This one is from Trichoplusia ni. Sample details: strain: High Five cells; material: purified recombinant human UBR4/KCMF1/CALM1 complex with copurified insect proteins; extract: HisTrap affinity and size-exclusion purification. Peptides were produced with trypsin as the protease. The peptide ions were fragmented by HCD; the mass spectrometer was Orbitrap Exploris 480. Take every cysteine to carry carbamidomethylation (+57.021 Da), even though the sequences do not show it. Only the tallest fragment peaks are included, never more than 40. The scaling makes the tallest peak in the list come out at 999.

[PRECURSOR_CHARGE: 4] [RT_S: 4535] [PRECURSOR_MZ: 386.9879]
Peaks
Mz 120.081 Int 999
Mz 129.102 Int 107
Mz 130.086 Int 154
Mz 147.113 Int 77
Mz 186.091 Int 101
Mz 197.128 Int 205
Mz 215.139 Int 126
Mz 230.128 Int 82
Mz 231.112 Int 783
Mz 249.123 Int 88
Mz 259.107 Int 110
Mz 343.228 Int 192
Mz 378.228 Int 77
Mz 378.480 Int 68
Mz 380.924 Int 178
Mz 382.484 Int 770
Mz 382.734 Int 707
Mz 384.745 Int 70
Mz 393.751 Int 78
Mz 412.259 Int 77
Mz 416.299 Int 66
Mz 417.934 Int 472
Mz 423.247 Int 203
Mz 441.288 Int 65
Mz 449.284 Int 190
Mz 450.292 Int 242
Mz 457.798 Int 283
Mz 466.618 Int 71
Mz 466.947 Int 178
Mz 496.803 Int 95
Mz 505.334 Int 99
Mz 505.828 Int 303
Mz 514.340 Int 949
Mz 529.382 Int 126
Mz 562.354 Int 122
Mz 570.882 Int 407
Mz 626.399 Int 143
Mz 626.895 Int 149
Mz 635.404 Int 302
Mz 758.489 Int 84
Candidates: {"QFEILRTQLRLK": "high"}
Precursor error: +1.7 ppm
Protein match: Mediator of RNA polymerase II transcription subunit 9 (LOC113504529, A0A7E5WPH9)
Protein's organism: Trichoplusia ni
Order taken from the database: Q1-F2, T7-Q8, R10-L11
Annotated peaks:
y1 +K	147.113
y3 +RL	416.299
y4 +L	529.382
y6 +TQ	758.489
y7^2+ +R	457.798
y8^2+ +L	514.340
y8^3+	343.228
y9^2+ +I	570.882
y9^3+	380.924
y10^2+ +E	635.404
b11^3+	466.947
y1-18	129.102
y1-17	130.086
y7-17^2+	449.284
y8-18^2+	505.334
y8-17^2+	505.828
y10-18^2+	626.399
y10-17^2+	626.895
b2-17	259.107
parent-18^4+	382.484
parent-17^4+	382.734
Imm-F	120.081